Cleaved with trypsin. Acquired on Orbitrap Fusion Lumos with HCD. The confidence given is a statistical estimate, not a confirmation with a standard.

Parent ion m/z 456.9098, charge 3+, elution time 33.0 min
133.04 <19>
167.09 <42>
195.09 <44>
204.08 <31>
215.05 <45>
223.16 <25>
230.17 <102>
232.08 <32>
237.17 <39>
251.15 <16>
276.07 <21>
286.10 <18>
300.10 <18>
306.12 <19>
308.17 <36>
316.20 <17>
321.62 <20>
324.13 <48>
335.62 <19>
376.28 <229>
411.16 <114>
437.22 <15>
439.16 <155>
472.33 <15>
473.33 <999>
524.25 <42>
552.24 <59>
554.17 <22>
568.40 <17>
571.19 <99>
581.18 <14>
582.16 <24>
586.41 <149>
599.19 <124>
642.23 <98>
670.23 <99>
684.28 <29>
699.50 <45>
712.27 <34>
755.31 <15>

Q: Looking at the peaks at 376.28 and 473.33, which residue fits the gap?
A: It works out to 97.05, which fits proline (P) (residue mass 97.05).

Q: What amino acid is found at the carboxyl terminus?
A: Lysine (K).

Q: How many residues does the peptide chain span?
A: Residue count: 10.

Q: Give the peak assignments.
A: 473.33 (y(2)); 376.28 (y(1)); 439.16 (int DEGH); 586.41 (y(3)); 230.17 (intact tag); 670.23 (b(6)); 642.23 (a(6)); 324.13 (int EGH); 699.50 (y(4)); 195.09 (int GH); 167.09 (int GH-CO); 237.17 (y(2)²⁺); 308.17 (int GHI); 232.08 (b(2)); 204.08 (a(2)); 223.16 (int HI-CO); 276.07 (int C[Carbamidomethyl]D); 133.04 (imm. C(cam)); 306.12 (int EGH-H2O); 335.62 (b(6)²⁺); 568.40 (y(3)-H2O); 251.15 (int HI); 437.22 (int EGHI)

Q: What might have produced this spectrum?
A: AC[Carbamidomethyl]DEGHIIPK[TMT6plex]
Probability correct: 0.99

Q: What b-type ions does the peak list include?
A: b2 and b6.

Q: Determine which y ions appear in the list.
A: y1, y2, y3 and y4.